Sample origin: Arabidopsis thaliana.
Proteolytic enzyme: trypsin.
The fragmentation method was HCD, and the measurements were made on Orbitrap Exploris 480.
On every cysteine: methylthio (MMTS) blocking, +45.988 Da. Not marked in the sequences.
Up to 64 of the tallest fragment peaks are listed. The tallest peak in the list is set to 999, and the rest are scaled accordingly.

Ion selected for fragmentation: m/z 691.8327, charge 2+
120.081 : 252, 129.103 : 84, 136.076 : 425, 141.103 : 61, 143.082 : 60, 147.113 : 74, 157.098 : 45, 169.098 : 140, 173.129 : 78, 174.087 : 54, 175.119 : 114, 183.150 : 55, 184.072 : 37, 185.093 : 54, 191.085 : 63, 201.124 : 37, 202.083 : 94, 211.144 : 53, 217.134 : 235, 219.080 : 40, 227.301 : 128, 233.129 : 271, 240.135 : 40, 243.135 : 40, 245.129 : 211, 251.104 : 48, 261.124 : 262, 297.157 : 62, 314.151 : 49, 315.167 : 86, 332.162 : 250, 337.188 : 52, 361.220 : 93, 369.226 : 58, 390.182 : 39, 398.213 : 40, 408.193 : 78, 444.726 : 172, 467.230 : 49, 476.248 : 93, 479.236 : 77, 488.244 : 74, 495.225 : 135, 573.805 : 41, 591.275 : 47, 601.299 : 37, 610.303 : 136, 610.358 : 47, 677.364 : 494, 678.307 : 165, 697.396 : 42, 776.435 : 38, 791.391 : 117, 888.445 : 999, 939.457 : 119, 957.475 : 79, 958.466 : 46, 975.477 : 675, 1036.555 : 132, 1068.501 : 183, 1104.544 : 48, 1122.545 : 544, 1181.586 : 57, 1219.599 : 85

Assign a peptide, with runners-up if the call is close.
{"YPFSPLSDDVSR": "confident"}

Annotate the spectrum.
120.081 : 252 F immonium, 129.103 : 84 ?, 136.076 : 425 Y immonium, 141.103 : 61 ?, 143.082 : 60 ?, 147.113 : 74 ?, 157.098 : 45 int SP-28, 169.098 : 140 ?, 173.129 : 78 int LS-28, 174.087 : 54 ?, 175.119 : 114 y1, 183.150 : 55 int PL-28, 184.072 : 37 ?, 185.093 : 54 int SP, 191.085 : 63 ?, 201.124 : 37 int LS, 202.083 : 94 ?, 211.144 : 53 int PL, 217.134 : 235 int PF-28, 219.080 : 40 ?, 227.301 : 128 ?, 233.129 : 271 a2, 240.135 : 40 ?, 243.135 : 40 ?, 245.129 : 211 int PF, 251.104 : 48 ?, 261.124 : 262 b2, 297.157 : 62 ?, 314.151 : 49 int PFS-18, 315.167 : 86 ?, 332.162 : 250 int PFS, 337.188 : 52 ?, 361.220 : 93 y3, 369.226 : 58 ?, 390.182 : 39 b3-18, 398.213 : 40 ?, 408.193 : 78 b3, 444.726 : 172 y8^2, 467.230 : 49 a4, 476.248 : 93 y4, 479.236 : 77 y9-18^2, 488.244 : 74 y9^2, 495.225 : 135 b4, 573.805 : 41 ?, 591.275 : 47 y5, 601.299 : 37 y11-18^2, 610.303 : 136 y11^2, 610.358 : 47 ?, 677.364 : 494 ?, 678.307 : 165 y6, 697.396 : 42 ?, 776.435 : 38 ?, 791.391 : 117 y7, 888.445 : 999 y8, 939.457 : 119 ?, 957.475 : 79 y9-18, 958.466 : 46 ?, 975.477 : 675 y9, 1036.555 : 132 ?, 1068.501 : 183 ?, 1104.544 : 48 y10-18, 1122.545 : 544 y10, 1181.586 : 57 ?, 1219.599 : 85 y11